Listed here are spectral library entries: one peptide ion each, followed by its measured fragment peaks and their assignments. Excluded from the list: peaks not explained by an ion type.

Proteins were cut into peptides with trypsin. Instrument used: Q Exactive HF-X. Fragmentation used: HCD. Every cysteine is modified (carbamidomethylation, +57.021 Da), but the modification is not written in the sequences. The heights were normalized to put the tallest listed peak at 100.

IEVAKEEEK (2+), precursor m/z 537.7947
147.1148,100 y1;
129.1041,85 y1-H2O;
243.1373,68 b2;
215.1423,51 a2;
832.4509,51 y7;
130.0882,35 y1-NH3;
733.3826,31 y6;
416.7300,22 y7(2+);
961.4951,20 y8;
481.2519,20 y8(2+);
472.2469,15 y8-H2O(2+);
662.3424,13 y5;
276.1589,12 y2;
534.2487,10 y4;
342.2073,10 b3;
258.1479,10 y2-H2O;
516.2335,5 y4-H2O
P(correct): 99%

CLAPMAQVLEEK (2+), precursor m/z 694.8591
246.1302,100 a2;
274.1255,69 b2;
345.1634,69 b3;
1044.5529,62 y9;
1115.5891,25 y10;
522.7805,19 y9(2+);
816.4573,11 y7;
133.0449,10 a1;
527.2728,10 PMAQV internal;
229.1032,9 PM internal;
428.2010,9 PMAQ internal;
518.2899,9 y4;
947.5018,7 y8;
201.1080,7 PM-CO internal;
147.1149,6 y1;
617.3623,6 y5;
300.1406,6 APM internal;
640.3557,5 PMAQVL internal;
276.1591,5 y2;
558.2986,5 y10(2+);
129.1040,4 y1-H2O;
745.4249,4 y6;
258.1494,3 y2-H2O;
405.2044,3 y3;
387.1914,3 y3-H2O;
327.1552,3 b3-H2O;
317.1689,3 a3;
130.0882,2 y1-NH3;
728.3926,2 y6-NH3
P(correct): 99%

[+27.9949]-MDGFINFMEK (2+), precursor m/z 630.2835
332.0955,100 b3;
781.4032,88 y6;
275.0728,67 b2;
120.0827,62 imm F;
668.3150,51 y5;
147.1146,26 y1;
407.2024,23 y3;
554.2677,22 y4;
104.0545,19 imm M;
985.4899,19 y8;
479.1631,17 b4;
276.1586,17 y2;
314.0842,15 b3-H2O;
258.1493,14 y2-H2O;
375.2069,13 FIN internal;
257.0605,12 b2-H2O;
160.0445,12 b1;
928.4607,12 y7;
130.0885,12 y1-NH3;
228.1367,11 IN internal;
262.1215,9 NF internal;
129.1039,7 y1-H2O
P(correct): 85%

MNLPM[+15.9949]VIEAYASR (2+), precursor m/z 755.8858
246.0939,100 b2;
576.7971,92 y10(2+);
1152.5872,51 y10;
1088.5883,42 y10-CH4SO;
809.4294,27 y7;
696.3405,22 y6;
908.4952,22 y8;
104.0545,20 imm M;
359.1790,15 b3;
544.7993,15 y10-CH4SO(2+);
344.1671,14 PM[+15.9949]V internal;
136.0774,14 imm Y;
567.2971,13 y5;
175.1210,11 y1;
496.2579,10 y4;
457.2506,9 LPM[+15.9949]V internal;
633.3430,9 y11(2+);
1055.5278,7 y9
P(correct): 99%